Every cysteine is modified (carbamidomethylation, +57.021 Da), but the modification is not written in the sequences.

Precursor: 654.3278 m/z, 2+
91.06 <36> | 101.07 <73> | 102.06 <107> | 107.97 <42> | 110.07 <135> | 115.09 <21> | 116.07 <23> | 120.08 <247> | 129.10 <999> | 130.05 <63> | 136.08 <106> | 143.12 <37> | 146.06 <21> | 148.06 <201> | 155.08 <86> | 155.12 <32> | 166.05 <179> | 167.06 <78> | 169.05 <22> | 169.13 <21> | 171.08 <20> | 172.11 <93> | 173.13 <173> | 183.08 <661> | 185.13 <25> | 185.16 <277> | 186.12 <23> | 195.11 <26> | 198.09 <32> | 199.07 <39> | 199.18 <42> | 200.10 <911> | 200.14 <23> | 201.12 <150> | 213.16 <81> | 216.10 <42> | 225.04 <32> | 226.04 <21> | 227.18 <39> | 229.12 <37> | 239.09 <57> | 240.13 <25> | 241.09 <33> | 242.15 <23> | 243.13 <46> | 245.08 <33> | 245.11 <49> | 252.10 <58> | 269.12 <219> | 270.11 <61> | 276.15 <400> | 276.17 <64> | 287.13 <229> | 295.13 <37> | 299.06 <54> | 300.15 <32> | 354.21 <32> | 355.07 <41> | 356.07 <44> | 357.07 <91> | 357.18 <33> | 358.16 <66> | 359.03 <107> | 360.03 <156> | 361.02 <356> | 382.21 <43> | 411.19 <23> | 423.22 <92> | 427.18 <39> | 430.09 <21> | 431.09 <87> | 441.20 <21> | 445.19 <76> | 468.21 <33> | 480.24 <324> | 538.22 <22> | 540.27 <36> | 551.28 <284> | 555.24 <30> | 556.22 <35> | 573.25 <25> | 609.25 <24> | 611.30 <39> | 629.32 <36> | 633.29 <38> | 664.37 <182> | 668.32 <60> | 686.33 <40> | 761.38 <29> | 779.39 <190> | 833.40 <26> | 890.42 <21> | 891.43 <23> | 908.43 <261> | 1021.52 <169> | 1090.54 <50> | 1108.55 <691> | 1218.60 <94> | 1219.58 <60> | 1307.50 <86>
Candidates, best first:
#1 AQSLEDLAGFKE - 99%
Elemental formula: C57H90N14O21
Mass error: +0.4 ppm
Share of listed intensity explained: 60%
Bond coverage: 10 of 11
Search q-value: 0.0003
Order not shown by the fragments: A1-Q2
Peak annotations:
101.07	immonium Q
102.06	immonium E
120.08	immonium F
130.05	y1-H2O
148.06	y1
172.11	a2
173.13	internal SL-CO
183.08	b2-NH3
185.13	internal LA
198.09	internal QS-H2O
200.10	b2
201.12	internal SL
216.10	internal QS
229.12	internal DL
242.15	internal LAG
243.13	internal LE
245.08	internal ED
269.12	b3-H2O
270.11	b3-NH3
276.15	y2
276.17	internal FK
287.13	b3
300.15	internal DLA
357.18	internal DLAG
358.16	internal LED
382.21	b4-H2O
423.22	y3
445.19	internal SLED
480.24	y4
551.28	y5
664.37	y6
761.38	y7-H2O
779.39	y7
890.42	y8-H2O
891.43	y8-H2O iso1
908.43	y8
1021.52	y9
1090.54	y10-H2O
1108.55	y10
1218.60	y11-H2O
1219.58	y11-NH3

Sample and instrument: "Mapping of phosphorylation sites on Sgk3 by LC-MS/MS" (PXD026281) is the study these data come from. Organism: Homo sapiens. The study maps phosphorylation sites on recombinant human Sgk3 kinase purified from two expression hosts, insect Sf9 cells and human HEK 293T cells, to check stimulation loop, turn motif and hydrophobic motif phosphorylation. Each purified protein was digested with GluC and analysed by LC-MS/MS. Experimental condition: strain: HEK 293T cells (expression host); material: purified recombinant Sgk3 protein; extract: GluC digest. The peptides come from proteins digested with Glu-C. The measurements were made on Q Exactive. Peaks come from MaxQuant's processed lists, in which most multiply charged fragments are given as 1+.